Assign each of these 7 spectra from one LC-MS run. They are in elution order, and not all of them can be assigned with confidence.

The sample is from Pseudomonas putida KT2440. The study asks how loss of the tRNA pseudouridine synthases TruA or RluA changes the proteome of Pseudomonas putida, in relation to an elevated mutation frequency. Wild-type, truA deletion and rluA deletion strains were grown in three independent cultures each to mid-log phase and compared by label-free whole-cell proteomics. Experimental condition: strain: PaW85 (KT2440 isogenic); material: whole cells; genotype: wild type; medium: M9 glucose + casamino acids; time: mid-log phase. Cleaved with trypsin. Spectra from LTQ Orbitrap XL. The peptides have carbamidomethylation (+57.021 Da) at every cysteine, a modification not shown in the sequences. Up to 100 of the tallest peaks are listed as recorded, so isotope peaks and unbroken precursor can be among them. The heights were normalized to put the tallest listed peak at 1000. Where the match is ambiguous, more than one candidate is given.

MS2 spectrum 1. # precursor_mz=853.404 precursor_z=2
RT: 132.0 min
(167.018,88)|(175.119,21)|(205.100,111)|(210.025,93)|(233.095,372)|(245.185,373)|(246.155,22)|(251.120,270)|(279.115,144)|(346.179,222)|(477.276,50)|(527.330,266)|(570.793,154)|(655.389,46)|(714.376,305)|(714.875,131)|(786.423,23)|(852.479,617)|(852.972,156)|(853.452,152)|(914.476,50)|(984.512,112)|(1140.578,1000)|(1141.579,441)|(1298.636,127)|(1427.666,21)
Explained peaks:
mz,ion
175.119,y1 +R
246.155,y2 +A
527.330,y5 +PAL
655.389,y6 +Q
786.423,y7 +M
914.476,y8 +Q
1140.578,y10 +PE
570.793,y10^2
1298.636,y12 +GT
1427.666,y13 +E
279.115,b2 +MF
251.120,a2
1141.579,y10 M+1
Likeliest peptide: MFEGTPEQMQPALAR (confident)
Molecular formula: C73H116N20O23S2
Monoisotopic mass: 1704.7964 Da
Explained intensity: 48%

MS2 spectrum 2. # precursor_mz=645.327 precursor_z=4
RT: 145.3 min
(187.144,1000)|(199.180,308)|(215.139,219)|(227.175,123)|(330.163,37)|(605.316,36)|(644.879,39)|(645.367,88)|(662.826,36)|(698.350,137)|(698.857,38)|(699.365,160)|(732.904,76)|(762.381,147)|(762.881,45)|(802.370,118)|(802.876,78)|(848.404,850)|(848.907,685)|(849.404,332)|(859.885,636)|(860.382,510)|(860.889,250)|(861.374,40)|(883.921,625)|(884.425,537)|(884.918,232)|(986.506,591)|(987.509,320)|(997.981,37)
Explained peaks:
mz,ion
605.316,y9^2
662.826,y10^2 +D
698.350,y11^2 +A
762.381,y12^2 +Q
848.404,y14^2 +GD
883.921,y15^2 +A
227.175,b2 +LL
699.365,b7
199.180,a2
698.857,y11^2 M+1
762.881,y12^2 M+1
848.907,y14^2 M+1
849.404,y14^2 M+2
884.425,y15^2 M+1
Likeliest peptide: LLADTANLAGDQADELREQIHER (fairly confident)
Molecular formula: C107H176N34O40
Monoisotopic mass: 2577.2783 Da
Explained intensity: 49%

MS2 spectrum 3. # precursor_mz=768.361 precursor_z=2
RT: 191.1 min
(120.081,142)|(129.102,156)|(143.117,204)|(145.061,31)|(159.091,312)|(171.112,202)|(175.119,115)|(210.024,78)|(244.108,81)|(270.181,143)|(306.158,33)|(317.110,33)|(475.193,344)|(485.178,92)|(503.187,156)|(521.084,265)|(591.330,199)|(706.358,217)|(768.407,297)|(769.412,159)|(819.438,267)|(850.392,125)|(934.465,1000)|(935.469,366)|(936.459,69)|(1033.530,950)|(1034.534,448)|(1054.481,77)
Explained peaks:
mz,ion
175.119,y1 +R
306.158,y2 +M
591.330,y5 +TAI
706.358,y6 +D
819.438,y7 +L
934.465,y8 +D
1033.530,y9 +V
145.061,b2 +SG
317.110,b4 +DG
503.187,b5 +W
485.178,b5-18
475.193,a5
244.108,int. GW
159.091,immonium W
935.469,y8 M+1
1034.534,y9 M+1
Likeliest peptide: SGDGWVDLDTAIMR (confident)
Molecular formula: C65H102N18O23S
Monoisotopic mass: 1534.7086 Da
Explained intensity: 71%

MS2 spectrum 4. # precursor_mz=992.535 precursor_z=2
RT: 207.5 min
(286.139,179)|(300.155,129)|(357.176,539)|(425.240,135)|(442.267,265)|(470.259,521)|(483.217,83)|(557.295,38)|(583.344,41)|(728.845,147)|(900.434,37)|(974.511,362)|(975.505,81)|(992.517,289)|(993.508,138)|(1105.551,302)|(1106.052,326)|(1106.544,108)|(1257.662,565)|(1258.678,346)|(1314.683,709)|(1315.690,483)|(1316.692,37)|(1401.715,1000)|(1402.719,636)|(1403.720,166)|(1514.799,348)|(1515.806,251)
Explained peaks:
mz,ion
974.511,y9
1257.662,y12 +PSV
1314.683,y13 +G
1401.715,y14 +S
1514.799,y15 +L
286.139,b3 +GLD
357.176,b4 +A
470.259,b5 +L
583.344,b6 +L
557.295,y5-17
442.267,a5
300.155,int. LDA
1315.690,y13 M+1
1316.692,y13 M+2
1402.719,y14 M+1
1403.720,y14 M+2
1515.806,y15 M+1
Likeliest peptide: GLDALLSGPSVSALEEQAVK (fairly confident)
Molecular formula: C86H146N22O31
Monoisotopic mass: 1983.0524 Da
Explained intensity: 76%

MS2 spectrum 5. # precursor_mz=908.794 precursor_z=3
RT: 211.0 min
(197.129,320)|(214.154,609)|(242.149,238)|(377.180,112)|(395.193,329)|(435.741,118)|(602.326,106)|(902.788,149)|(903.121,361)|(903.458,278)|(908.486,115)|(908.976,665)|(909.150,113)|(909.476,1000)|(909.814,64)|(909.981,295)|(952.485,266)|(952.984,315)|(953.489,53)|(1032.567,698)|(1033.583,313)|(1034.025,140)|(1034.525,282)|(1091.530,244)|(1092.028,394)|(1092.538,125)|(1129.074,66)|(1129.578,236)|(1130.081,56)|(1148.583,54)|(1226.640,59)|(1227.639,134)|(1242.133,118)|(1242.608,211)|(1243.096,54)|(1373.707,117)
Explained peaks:
mz,ion
1032.567,y9
1226.640,y11 +GH
1373.707,y12 +F
952.485,y17^2
1034.025,y18^2 +Y
1091.530,y19^2 +D
1242.133,y22^2 +STL
242.149,b2 +QL
214.154,a2
902.788,precursor-18^3
903.121,precursor-17^3
903.458,precursor-17^3 M+1
952.984,y17^2 M+1
953.489,y17^2 M+2
1034.525,y18^2 M+1
1092.028,y19^2 M+1
1092.538,y19^2 M+2
Likeliest peptide: QLSTLDYSPAFQFGHPLSFQLAEK (fairly confident)
Molecular formula: C127H186N30O37
Monoisotopic mass: 2723.3595 Da
Explained intensity: 51%

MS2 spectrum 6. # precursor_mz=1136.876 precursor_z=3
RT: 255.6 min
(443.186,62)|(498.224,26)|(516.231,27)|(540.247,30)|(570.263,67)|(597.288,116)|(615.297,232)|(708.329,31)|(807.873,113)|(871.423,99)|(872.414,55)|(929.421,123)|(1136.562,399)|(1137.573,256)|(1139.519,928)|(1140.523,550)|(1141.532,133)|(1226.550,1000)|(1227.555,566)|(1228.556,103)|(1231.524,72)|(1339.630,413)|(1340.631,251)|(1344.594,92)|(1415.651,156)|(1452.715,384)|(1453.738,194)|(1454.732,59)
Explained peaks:
mz,ion
540.247,y4
1139.519,y10
570.263,y10^2
1226.550,y11 +S
1339.630,y12 +L
1452.715,y13 +L
516.231,b5
615.297,b6 +V
871.423,b8 +QQ
1231.524,b11 +CAE
1344.594,b12 +L
1415.651,b13 +A
498.224,b5-18
597.288,b6-18
1140.523,y10 M+1
1141.532,y10 M+2
1227.555,y11 M+1
1228.556,y11 M+2
1340.631,y12 M+1
Likeliest peptide: TLDDAVQQCAELAQAGDAVLLSPACASLDMFK (fairly confident)
Molecular formula: C144H234N38O51S3
Monoisotopic mass: 3407.6047 Da
Explained intensity: 80%

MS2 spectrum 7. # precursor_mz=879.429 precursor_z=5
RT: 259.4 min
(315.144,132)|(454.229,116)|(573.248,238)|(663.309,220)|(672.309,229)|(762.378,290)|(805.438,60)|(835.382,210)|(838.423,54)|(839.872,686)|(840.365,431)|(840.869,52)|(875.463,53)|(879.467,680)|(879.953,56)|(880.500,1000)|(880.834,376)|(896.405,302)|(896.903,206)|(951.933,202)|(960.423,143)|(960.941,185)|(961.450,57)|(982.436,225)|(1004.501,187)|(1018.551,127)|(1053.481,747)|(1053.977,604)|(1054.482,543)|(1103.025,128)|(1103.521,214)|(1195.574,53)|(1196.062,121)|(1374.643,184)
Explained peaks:
mz,ion
839.872,y14^2
896.405,y15^2 +I
960.423,y16^2 +Q
1053.481,y17^2 +W
1103.025,y18^2 +V
1195.574,y20^2 +NA
573.248,b6
672.309,b7 +V
835.382,b8 +Y
982.436,b9 +F
951.933,y16-17^2
315.144,int. WQ
454.229,int. PQVE
896.903,y15^2 M+1
1053.977,y17^2 M+1
1054.482,y17^2 M+2
1103.521,y18^2 M+1
Likeliest peptide: SAEVDAVYFPQVEVIGDIANAVWQISEALNDTSHWDFTR (tentative)